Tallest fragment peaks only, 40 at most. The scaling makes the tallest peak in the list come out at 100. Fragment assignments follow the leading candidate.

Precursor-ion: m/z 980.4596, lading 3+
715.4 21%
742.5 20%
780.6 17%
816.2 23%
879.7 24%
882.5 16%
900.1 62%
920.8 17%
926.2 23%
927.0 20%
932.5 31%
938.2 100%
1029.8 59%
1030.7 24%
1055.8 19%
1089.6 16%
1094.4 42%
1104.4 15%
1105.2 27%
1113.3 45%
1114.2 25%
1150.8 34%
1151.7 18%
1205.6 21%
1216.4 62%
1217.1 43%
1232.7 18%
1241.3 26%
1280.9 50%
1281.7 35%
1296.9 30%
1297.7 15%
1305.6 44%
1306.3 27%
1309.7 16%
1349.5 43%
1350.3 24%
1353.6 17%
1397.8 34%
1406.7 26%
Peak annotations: y7 (715.4), y10 +C(cam)VD (1089.6), y12 +GY (1309.7), y15++ +RYE (879.7), y18++ +GNE (1029.8), y19++ +E (1094.4), y20++ +L (1150.8), y21++ +M (1216.4), y22++ +E (1280.9), y23++ +H (1349.5), y23+++ (900.1), y24+++ +N (938.2), b7 (882.5), b13++ (816.2), b15++ +GY (926.2), b17++ +C(cam)V (1055.8), b18++ +D (1113.3), b22++ (1305.6), b12-H2O++ or b18+++ (742.5)
Peptide: KNHEMLEGNERYEGYC(cam)VDLAAEIAK
Conf.: 99%
Not ruled out: none
Formula: C125H195N35O43S2 | Calculated mass: 2938.3589 Da | Mass error: -0.7 ppm | Share of listed intensity explained: 59% | Cleavages seen: 13 of 24 | Observed mass: 2938.357 Da | Stretches of unproven order: G8-E10, R11-E13, G14-Y15, C16-V17, L19-E22, I23-K25

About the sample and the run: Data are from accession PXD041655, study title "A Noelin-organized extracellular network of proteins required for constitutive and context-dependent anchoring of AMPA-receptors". The study covers Mus musculus and Rattus norvegicus. Sample conditions: method: Orbitrap Elite, nanoLC-MS/MS, CID top-10, positive; genotype: Noelin-1/2/3 triple knockout; treatment: affinity purification with anti-GluA1-4 antibody mix. Peptides were produced with trypsin as the protease. Fragmentation by CID. MS2 resolution: low (0.5 m/z tolerance).